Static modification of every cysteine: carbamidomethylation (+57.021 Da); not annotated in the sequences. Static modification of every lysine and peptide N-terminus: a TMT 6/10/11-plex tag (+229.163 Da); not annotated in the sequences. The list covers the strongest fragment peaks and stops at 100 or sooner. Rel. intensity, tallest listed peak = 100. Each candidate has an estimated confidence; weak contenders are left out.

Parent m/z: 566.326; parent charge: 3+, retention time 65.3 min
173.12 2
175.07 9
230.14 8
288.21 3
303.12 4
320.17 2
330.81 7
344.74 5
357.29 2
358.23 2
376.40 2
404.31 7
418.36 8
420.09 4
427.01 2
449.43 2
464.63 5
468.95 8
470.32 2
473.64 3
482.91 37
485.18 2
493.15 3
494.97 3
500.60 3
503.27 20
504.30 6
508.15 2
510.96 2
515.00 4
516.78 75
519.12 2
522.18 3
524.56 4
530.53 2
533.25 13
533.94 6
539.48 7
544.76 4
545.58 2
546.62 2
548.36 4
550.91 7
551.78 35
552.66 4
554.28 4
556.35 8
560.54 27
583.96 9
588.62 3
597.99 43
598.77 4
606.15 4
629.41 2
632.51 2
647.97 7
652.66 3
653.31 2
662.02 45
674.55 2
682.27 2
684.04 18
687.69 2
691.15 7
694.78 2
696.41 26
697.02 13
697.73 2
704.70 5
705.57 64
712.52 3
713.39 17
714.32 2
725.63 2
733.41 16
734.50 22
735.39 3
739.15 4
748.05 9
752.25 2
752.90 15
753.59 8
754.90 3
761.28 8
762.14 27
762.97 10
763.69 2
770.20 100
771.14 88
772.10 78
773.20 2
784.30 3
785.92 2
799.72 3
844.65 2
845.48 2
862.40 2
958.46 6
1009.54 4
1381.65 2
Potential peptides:
1) TKFETEQSLR [99%]
Mods: only the fixed ones | Chemical formula: C69[13C]8H127N17[15N]2O23 | Theoretical neutral mass: 1695.9561 Da | Backbone bonds with an ion: 9 of 9 | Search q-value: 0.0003 | Observed mass: 1695.956 Da | Order not shown by the fragments: none
Ion assignments:
mz,ion
175.07,y1
288.21,y2
303.12,a1
418.36,b3++
482.91,b4++
503.27,y4
504.30,y4 isotope
533.25,b5++
560.54,prec-H2O+++
597.99,b6++
632.51,y5
662.02,b7++
684.04,y9++
696.41,b8-H2O++
705.57,b8++
733.41,y6
752.90,b9-H2O++
762.14,b9++
862.40,y7
1009.54,y8

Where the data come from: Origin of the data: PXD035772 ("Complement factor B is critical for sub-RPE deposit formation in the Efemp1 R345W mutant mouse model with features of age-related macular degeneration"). The analysed material came from Mus musculus. Digest: trypsin. Fragment spectra were generated by CID and measured on Orbitrap Fusion Lumos. Fragments were measured at unit resolution, so match them within 0.5 m/z.